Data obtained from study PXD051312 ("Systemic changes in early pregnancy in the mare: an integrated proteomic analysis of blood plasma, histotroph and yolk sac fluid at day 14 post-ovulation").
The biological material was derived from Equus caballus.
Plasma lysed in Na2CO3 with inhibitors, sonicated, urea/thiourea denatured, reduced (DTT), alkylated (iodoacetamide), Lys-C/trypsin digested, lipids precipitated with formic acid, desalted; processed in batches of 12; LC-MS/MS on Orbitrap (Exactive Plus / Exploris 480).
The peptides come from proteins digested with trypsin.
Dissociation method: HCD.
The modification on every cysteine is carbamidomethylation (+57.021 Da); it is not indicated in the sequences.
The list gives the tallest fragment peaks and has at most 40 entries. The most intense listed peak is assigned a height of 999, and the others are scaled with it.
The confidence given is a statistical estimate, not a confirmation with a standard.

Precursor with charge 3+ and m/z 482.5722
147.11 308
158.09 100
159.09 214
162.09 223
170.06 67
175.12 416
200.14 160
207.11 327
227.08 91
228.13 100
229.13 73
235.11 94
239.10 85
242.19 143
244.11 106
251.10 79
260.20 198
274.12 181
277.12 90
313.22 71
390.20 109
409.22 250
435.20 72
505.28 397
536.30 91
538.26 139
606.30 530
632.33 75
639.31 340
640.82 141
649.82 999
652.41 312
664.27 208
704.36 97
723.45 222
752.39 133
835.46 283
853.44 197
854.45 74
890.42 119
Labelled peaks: 175.12 [y1], 409.22 [y3], 538.26 [y4], 639.31 [y5], 752.39 [y6], 853.44 [y7], 505.28 [y8++], 606.30 [y10++], 649.82 [y11++], 235.11 [b2], 158.09 [y1-NH3], 229.13 [y2-NH3], 640.82 [y11-H2O++], 207.11 [a2]
Candidate: FSSDRTITEYAR - 99%
Molecular formula: C62H96N18O22 | Calculated mass: 1444.6947 Da | Precursor error: +0.1 ppm | Intensity explained: 52% | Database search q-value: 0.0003 | Taxon: Equus caballus | Neutral mass: 1444.695 Da | Stretches of unproven order: S3-D4, Y10-A11